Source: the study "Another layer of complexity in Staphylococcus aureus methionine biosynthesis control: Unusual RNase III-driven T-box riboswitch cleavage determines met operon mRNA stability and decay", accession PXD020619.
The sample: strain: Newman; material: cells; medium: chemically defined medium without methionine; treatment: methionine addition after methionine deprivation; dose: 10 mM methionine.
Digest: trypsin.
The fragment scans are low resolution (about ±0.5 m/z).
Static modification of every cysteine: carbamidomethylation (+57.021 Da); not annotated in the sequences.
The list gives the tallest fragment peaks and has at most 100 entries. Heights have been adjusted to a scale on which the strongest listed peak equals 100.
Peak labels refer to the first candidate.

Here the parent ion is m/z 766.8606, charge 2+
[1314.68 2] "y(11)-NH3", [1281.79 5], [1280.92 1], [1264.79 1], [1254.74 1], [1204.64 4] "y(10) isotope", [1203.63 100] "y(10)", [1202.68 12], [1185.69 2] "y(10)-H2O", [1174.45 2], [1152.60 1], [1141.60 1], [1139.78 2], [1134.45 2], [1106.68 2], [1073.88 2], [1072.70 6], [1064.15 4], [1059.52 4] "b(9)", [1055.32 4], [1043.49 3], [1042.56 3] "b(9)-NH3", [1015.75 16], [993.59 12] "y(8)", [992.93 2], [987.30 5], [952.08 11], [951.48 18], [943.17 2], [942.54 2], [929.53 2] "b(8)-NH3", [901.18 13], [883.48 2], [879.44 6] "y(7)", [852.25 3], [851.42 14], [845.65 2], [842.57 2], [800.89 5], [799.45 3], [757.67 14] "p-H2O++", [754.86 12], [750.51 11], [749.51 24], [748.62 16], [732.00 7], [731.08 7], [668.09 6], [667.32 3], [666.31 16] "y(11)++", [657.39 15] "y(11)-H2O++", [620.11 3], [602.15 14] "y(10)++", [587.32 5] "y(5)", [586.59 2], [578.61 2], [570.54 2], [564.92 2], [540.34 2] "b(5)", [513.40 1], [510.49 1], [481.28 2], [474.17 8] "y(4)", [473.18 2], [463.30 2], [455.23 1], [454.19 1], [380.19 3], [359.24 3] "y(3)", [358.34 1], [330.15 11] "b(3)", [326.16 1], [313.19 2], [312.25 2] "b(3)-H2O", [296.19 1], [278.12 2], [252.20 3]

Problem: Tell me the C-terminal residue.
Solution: K, that is, lysine.

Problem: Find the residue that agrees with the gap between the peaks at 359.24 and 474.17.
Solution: gap=114.93; residue=aspartate (D); residue mass=115.03

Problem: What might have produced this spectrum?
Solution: NSQPLNEYIDGM[+15.9949]K[+8.0142] (99%)